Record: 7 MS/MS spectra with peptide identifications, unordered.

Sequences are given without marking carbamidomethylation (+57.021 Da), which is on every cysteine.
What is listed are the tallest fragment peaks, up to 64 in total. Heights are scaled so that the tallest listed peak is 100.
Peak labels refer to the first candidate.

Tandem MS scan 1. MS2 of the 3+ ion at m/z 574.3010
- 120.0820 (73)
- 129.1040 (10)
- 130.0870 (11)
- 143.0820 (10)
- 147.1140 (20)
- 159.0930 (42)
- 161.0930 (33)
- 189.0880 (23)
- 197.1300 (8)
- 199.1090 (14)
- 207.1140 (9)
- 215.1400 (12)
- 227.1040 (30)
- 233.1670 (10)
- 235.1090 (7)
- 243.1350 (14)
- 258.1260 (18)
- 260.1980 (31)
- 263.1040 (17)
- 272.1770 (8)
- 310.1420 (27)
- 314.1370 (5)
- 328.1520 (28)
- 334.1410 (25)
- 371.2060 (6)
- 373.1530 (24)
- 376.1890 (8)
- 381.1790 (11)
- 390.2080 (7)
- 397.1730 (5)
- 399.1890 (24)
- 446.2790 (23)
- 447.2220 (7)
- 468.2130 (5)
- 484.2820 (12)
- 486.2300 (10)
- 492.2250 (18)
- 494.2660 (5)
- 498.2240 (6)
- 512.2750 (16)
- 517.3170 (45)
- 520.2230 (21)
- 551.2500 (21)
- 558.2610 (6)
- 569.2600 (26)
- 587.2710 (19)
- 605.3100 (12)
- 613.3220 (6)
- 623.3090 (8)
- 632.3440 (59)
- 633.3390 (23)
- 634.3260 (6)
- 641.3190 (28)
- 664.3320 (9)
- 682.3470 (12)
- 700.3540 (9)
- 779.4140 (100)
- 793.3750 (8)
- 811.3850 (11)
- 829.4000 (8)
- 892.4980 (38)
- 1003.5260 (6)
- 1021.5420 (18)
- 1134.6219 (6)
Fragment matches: y1 147.1140, y2 260.1980, y3 446.2790, y4 517.3170, y5 632.3440, y6 779.4140, y6²⁺ 390.2080, y7 892.4980, y8 1021.5420, y9 1134.6219, b2 189.0880, b6 587.2710, b7 700.3540, b8 829.4000, y1-H2O 129.1040, y1-NH3 130.0870, y8-H2O 1003.5260, b4-H2O 397.1730, b5-H2O 498.2240, b6-H2O 569.2600, b7-H2O 682.3470, b8-H2O 811.3850, a2 161.0930, int(PE-CO) 199.1090, int(LE-CO) 215.1400, int(PE) 227.1040, int(FD-CO) 235.1090, int(LE) 243.1350, int(AW) 258.1260, int(FD) 263.1040, int(PET-H2O) 310.1420, int(SPE) 314.1370, int(PET) 328.1520, int(FDA) 334.1410, int(DAW) 373.1530, int(IFD) 376.1890, int(PETA) 399.1890, int(PETAL) 512.2750, int(FDAW) 520.2230, int(PETALE) 641.3190, F immonium 120.0820, W immonium 159.0930
Ranking:
  TSPETALEIFDAWIK, very strong

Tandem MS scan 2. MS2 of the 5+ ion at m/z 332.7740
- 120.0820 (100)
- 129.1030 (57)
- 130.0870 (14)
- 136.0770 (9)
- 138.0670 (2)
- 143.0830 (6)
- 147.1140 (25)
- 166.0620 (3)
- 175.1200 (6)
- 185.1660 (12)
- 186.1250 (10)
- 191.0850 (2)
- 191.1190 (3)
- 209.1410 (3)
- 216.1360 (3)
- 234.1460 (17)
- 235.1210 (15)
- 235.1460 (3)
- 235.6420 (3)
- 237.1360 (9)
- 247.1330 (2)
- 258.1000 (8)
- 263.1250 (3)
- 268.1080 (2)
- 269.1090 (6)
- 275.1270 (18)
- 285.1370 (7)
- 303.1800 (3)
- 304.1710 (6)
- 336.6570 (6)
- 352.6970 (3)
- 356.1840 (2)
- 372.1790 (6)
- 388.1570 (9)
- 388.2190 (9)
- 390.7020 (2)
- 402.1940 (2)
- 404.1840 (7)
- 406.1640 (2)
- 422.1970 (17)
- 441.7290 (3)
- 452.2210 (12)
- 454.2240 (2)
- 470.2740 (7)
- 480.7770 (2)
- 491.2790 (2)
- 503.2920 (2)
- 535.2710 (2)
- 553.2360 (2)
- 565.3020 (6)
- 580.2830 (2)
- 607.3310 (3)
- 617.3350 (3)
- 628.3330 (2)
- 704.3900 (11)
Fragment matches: y1 147.1140, y2 234.1460, y4 470.2740, y4²⁺ 235.6420, y5 607.3310, y5²⁺ 304.1710, y6 704.3900, y6²⁺ 352.6970, y9²⁺ 480.7770, b2 285.1370, b3 422.1970, b4 553.2360, y1-H2O 129.1030, y1-NH3 130.0870, y2-H2O 216.1360, b3-H2O 404.1840, int(GK) 186.1250, int(HV-CO) 209.1410, int(PH) 235.1210, int(HV) 237.1360, int(HH-CO) 247.1330, int(HM) 269.1090, int(HH) 275.1270, int(PHH) 372.1790, F immonium 120.0820
Ranking:
  FHHMFAGKPHHVSK, very strong

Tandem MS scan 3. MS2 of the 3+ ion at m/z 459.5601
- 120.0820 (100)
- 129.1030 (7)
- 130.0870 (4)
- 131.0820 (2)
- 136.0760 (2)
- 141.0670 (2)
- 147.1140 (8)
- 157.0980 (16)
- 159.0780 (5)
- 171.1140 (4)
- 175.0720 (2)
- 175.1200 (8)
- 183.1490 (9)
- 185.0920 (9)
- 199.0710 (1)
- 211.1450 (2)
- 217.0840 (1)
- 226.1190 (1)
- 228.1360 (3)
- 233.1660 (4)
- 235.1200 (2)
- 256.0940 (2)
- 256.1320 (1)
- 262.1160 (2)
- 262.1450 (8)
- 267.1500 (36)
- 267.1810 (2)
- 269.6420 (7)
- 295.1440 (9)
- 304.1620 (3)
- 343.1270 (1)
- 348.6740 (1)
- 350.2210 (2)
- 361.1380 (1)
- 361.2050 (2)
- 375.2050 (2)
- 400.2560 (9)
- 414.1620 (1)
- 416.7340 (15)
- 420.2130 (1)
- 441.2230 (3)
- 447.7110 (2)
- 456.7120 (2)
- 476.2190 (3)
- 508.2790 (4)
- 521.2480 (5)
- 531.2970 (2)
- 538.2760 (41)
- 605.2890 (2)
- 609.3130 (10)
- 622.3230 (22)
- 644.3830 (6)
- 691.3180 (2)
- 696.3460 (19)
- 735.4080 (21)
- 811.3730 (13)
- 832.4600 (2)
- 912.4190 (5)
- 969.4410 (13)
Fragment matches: y1 175.1200, y2 304.1620, y3 441.2230, y4 538.2760, y4²⁺ 269.6420, y5 609.3130, y6 696.3460, y6²⁺ 348.6740, y7 811.3730, y8 912.4190, y8²⁺ 456.7120, y9 969.4410, b2 295.1440, y4-NH3 521.2480, y8-H2O²⁺ 447.7110, y9-H2O²⁺ 476.2190, a2 267.1500, int(GT-CO) 131.0820, int(GT-H2O) 141.0670, int(GT) 159.0780, int(LG) 171.1140, int(TD-H2O) 199.0710, int(TD) 217.0840, int(PH) 235.1200, int(SAP) 256.1320, int(GTDS) 361.1380, F immonium 120.0820
Ranking:
  FFLGTDSAPHER, very strong

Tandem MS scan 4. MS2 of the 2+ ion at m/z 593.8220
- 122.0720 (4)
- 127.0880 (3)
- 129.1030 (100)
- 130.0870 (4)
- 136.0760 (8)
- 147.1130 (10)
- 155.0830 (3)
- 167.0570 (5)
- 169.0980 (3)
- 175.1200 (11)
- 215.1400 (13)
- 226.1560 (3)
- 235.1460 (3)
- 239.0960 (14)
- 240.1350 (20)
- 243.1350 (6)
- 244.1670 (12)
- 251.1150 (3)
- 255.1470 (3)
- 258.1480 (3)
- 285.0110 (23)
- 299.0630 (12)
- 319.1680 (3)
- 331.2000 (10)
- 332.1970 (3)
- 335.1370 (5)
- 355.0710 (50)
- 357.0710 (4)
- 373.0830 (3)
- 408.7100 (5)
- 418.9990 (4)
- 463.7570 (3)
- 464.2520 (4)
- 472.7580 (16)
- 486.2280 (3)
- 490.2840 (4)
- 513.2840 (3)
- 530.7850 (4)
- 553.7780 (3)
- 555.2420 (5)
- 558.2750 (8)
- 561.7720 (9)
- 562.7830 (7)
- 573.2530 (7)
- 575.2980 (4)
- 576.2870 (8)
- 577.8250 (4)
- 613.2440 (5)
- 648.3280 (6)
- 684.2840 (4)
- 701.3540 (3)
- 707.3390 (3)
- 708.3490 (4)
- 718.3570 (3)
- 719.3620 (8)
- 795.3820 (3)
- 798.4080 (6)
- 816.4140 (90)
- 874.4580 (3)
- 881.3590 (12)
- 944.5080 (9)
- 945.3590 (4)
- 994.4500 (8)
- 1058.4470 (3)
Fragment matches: y1 147.1130, y2 244.1670, y3 331.2000, y6 648.3280, y7 719.3620, y8 816.4140, y8²⁺ 408.7100, y9 944.5080, y9²⁺ 472.7580, b2 243.1350, y1-H2O 129.1030, y1-NH3 130.0870, y2-H2O 226.1560, y7-H2O 701.3540, y8-H2O 798.4080, y9-H2O²⁺ 463.7570, a2 215.1400, int(PASTES) 573.2530
Ranking:
  LEKPASTESPK, very strong

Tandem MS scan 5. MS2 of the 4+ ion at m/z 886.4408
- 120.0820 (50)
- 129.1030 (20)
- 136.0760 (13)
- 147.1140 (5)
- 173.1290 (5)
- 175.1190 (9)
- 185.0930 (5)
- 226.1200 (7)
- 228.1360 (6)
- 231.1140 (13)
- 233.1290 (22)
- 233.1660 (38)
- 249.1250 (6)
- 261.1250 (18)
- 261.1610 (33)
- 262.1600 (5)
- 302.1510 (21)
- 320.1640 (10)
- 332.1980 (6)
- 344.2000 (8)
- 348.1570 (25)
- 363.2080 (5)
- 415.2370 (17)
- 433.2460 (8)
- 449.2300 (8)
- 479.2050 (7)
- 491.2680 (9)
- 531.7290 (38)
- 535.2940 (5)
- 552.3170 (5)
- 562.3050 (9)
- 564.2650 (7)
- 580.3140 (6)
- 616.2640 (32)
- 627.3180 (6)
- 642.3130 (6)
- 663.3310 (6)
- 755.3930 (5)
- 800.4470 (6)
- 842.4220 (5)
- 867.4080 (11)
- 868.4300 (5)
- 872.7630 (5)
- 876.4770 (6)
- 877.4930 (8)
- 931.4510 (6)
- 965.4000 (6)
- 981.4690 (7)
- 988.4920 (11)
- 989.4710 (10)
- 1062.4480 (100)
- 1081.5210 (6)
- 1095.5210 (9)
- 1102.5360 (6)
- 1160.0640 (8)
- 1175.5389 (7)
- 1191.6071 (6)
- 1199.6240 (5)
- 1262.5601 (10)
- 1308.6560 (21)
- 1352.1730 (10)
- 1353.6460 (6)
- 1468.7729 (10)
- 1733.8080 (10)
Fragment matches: y1 175.1190, y4 479.2050, y5 616.2640, y8 965.4000, y9 1062.4480, y9²⁺ 531.7290, y10 1175.5389, y11 1262.5601, y16 1733.8080, y16²⁺ 867.4080, y17²⁺ 931.4510, y22²⁺ 1160.0640, y25²⁺ 1308.6560, y25³⁺ 872.7630, y26²⁺ 1352.1730, y28³⁺ 988.4920, b2 261.1610, b5 580.3140, b4-H2O 491.2680, b5-H2O 562.3050, a2 233.1660, int(SP) 185.0930, int(FT-H2O) 231.1140, int(PY-CO) 233.1290, int(FT) 249.1250, int(PY) 261.1250, int(FTA-H2O) 302.1510, int(FTA) 320.1640, int(PYS) 348.1570, int(LFTA) 433.2460, F immonium 120.0820, Y immonium 136.0760
Ranking:
  FLFTAPYSPSLSAGEIKPTTTASIPSFDHGSCR, strong

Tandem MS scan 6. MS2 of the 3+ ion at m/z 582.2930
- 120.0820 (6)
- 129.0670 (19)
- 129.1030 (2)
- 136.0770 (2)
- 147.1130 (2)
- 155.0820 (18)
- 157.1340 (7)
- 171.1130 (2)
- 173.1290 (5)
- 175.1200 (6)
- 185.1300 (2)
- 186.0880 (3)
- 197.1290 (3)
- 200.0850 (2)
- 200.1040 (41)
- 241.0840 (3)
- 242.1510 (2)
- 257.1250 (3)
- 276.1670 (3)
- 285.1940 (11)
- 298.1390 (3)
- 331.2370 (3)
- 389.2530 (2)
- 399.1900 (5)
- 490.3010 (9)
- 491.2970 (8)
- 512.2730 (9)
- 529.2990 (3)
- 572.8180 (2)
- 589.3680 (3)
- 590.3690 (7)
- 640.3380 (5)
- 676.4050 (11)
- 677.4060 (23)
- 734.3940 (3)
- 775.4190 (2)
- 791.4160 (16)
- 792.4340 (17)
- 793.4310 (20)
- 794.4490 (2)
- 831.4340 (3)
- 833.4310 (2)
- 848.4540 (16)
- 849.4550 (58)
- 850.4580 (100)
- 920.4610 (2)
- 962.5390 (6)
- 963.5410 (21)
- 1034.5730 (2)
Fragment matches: y1 147.1130, y3 331.2370, y7 734.3940, y8 791.4160, y9 920.4610, b4 399.1900, b5 512.2730, b6 640.3380, y1-H2O 129.1030, a2 171.1130
Ranking:
  TPEALQGQEGGSVCALK, strong

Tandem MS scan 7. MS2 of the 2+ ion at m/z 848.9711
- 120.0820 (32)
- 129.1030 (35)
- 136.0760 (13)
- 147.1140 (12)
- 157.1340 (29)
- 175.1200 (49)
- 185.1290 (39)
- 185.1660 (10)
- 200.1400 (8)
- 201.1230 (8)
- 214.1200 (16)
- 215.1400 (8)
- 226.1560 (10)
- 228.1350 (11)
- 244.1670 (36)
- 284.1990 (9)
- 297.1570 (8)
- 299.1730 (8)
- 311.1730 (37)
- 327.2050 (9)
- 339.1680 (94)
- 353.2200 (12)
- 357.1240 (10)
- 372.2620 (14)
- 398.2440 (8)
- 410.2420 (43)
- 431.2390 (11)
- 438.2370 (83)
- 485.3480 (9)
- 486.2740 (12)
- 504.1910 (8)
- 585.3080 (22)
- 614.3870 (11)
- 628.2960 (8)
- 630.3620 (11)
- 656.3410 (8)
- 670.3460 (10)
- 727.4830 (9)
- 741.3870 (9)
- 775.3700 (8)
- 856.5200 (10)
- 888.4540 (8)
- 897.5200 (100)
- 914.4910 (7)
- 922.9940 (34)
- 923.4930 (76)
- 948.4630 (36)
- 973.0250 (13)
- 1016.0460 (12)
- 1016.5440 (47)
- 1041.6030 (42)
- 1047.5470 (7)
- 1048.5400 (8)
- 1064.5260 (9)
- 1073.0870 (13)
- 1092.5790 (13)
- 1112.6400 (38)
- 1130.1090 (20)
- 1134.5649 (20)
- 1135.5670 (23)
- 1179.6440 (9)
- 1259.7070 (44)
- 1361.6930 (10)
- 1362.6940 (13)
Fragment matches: y1 147.1140, y2 244.1670, y3 372.2620, y4 485.3480, y5 614.3870, y6 727.4830, y7 856.5200, y9 1041.6030, y10 1112.6400, y11 1259.7070, y11²⁺ 630.3620, b3 339.1680, b4 438.2370, b5 585.3080, b6 656.3410, y1-H2O 129.1030, y2-H2O 226.1560, a3 311.1730, a4 410.2420, int(NLV) 327.2050, F immonium 120.0820
Ranking:
  [-17.0265]-QNLVFAGQELELKPK, very strong

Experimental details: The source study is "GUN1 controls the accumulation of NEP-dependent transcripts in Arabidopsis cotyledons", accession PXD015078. Material from Arabidopsis thaliana was analysed. The digest was prepared with trypsin. The instrument used was Q Exactive.